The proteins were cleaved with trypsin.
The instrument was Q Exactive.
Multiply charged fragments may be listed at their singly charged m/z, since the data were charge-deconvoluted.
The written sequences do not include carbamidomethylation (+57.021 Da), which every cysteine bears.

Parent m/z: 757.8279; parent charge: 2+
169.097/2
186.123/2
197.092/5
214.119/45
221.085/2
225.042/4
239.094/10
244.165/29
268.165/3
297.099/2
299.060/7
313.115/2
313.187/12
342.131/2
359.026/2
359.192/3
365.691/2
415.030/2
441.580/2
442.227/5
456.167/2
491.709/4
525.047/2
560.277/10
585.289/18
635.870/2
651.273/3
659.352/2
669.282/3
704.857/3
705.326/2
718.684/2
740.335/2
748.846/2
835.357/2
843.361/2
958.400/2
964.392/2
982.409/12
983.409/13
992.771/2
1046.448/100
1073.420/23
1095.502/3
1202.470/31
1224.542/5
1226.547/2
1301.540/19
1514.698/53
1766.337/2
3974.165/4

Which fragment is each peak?
mz,ion
244.17,y2
359.19,y3
585.29,y5
958.40,y8
1073.42,y9
1202.47,y10
1301.54,y11
651.27,y11++
214.12,b2
313.19,b3
442.23,b4
197.09,b2-NH3
186.12,a2
342.13,int PED

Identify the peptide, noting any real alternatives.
{"VNVEDDEEPEDPK": "very high"}

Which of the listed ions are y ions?
y2, y3, y5, y8, y9, y10 and y11.